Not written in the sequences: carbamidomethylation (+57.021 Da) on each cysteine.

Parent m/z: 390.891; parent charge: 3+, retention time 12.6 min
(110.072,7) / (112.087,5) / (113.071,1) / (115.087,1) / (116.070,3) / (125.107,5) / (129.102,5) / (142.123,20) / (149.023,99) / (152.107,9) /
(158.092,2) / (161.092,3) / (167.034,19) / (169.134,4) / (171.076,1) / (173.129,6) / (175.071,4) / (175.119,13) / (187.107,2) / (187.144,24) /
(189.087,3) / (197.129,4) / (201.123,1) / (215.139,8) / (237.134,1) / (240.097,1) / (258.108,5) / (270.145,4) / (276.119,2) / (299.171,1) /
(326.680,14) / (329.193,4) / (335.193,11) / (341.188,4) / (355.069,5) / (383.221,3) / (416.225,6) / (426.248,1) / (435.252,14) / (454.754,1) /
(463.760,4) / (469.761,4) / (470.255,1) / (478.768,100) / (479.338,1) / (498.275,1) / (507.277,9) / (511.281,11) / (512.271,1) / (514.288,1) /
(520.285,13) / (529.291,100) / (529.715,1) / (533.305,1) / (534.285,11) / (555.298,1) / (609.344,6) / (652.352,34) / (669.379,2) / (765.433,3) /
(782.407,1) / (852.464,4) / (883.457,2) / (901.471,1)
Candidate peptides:
#1 LTSSLPRSPGR: 0.99
Chemical formula: C49H87N17O16
Backbone bonds with an ion: 7 of 10
Source protein: Protein MENT (MENT, Q9BUN1)
Protein's organism: Homo sapiens
Measured neutral mass: 1169.651 Da
Order not fixed by the main ion series: S4-L5, P6-R7, P9-G10
Peak annotations: 112.087 is Imm-R-17, 158.092 is y1-17, 161.092 is int(TS-28), 171.076 is int(TS-18), 173.129 is int(SL-28), 175.071 is int(SS), 175.119 is y1, 187.144 is a2, 189.087 is int(TS), 197.129 is b2-18, 201.123 is int(SL), 215.139 is b2, 258.108 is int(TSS-18), 276.119 is int(TSS), 326.680 is y6-17(2+), 329.193 is y3, 335.193 is y6(2+), 383.221 is y7-17(2+), 416.225 is y4, 426.248 is y8-18(2+), 435.252 is y8(2+), 469.761 is y9-18(2+), 470.255 is y9-17(2+), 478.768 is y9(2+), 520.285 is y10-18(2+), 529.291 is y10(2+), 555.298 is y5-17, 652.352 is y6-17, 669.379 is y6, 765.433 is y7-17, 852.464 is y8-17

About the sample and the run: The biological material was derived from Homo sapiens. Sample conditions: material: ejaculated spermatozoa. enzyme=trypsin. Note that fragmentation was by HCD.